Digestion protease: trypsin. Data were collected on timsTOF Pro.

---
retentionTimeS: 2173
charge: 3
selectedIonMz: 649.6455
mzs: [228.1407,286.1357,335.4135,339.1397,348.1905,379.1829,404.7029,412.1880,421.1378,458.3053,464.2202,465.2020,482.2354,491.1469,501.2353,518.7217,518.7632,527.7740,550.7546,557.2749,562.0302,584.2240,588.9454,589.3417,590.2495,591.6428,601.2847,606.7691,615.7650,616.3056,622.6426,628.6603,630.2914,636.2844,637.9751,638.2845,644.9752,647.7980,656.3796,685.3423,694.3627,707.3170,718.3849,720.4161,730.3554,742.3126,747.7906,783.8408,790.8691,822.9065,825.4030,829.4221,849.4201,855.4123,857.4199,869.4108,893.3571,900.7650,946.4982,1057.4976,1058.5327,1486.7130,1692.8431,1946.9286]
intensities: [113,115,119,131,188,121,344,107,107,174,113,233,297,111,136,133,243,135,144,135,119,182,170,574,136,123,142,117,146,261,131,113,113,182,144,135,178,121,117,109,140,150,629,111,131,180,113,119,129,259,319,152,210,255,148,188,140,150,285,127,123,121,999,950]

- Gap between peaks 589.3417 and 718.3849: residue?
  Gap of 129.0432 observed, consistent with residue mass 129.0426 for glutamate (E).

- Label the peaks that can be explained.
  * 458.3053 = y4
* 589.3417 = y5
* 718.3849 = y6
* 946.4982 = y8
* 790.8691 = y13++
* 482.2354 = b4
* 379.1829 = b6++
* 550.7546 = b9++
* 829.4221 = y7-H2O
* 1058.5327 = y9-NH3
* 464.2202 = b4-H2O
* 465.2020 = b4-NH3
* 606.7691 = b10-NH3++
* 1946.9286 = parent

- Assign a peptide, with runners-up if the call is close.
  1. THKDM[Oxidation]KDEVEEMVLAR: 99%